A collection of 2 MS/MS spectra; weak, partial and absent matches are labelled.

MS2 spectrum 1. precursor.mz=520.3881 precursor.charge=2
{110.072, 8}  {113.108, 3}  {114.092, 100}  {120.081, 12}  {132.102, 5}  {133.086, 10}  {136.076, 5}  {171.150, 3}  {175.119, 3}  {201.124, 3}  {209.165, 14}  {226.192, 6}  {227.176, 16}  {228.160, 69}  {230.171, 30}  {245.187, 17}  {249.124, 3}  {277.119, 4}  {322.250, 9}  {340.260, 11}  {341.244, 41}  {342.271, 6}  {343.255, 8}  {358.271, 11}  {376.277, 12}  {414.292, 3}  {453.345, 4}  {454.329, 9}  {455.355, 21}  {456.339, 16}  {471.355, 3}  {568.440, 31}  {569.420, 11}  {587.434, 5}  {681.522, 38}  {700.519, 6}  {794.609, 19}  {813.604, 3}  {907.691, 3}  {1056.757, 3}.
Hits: none found

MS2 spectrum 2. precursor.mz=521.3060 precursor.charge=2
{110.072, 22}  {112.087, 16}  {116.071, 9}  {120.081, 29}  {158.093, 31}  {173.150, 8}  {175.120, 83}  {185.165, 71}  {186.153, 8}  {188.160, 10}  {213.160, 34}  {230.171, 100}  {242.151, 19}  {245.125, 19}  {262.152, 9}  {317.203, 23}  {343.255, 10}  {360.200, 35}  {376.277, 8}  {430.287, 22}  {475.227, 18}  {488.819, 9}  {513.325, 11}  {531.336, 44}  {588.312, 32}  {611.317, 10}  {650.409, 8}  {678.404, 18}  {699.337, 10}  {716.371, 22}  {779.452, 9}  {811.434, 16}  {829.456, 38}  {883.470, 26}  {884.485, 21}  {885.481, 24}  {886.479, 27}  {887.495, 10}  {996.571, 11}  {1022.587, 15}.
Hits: {"(+229.16)-SITFTSR as its M+1 isotope": "low, 45%", "(+229.16)-SLTFTSR as its M+1 isotope": "low, 45%"}
These differ only by I and L, which have the same mass.
Peaks accounted for (first sequence): y1 (175.120), y2 (262.152), y5 (611.317), b1 (317.203), b2 (430.287), b3 (531.336), b4 (678.404), b5 (779.452), y1-NH3 (158.093), y2-NH3 (245.125), b3-H2O (513.325), a4 (650.409), Imm-R-NH3 (112.087), Imm-F (120.081), cleaved tag (230.171)

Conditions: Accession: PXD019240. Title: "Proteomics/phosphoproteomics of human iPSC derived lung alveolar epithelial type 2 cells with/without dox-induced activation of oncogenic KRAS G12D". Origin (species): Homo sapiens. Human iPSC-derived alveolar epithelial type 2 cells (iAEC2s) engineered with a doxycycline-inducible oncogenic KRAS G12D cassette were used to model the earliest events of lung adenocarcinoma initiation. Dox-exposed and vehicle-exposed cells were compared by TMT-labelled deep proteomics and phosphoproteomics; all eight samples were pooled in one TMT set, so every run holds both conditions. Recorded for this sample: strain: iPSC line with NKX2-1 GFP and SFTPC tdTomato reporters; material: iPSC-derived alveolar epithelial type 2 cells; genotype: doxycycline-inducible KRAS G12D in AAVS1; extract: whole proteome; tmt mix: doxycycline vs vehicle. Protein digestion was performed with trypsin. For these measurements the instrument was Q Exactive HF-X. Processing: isotope clusters collapsed and converted to charge 1; other peaks left as measured.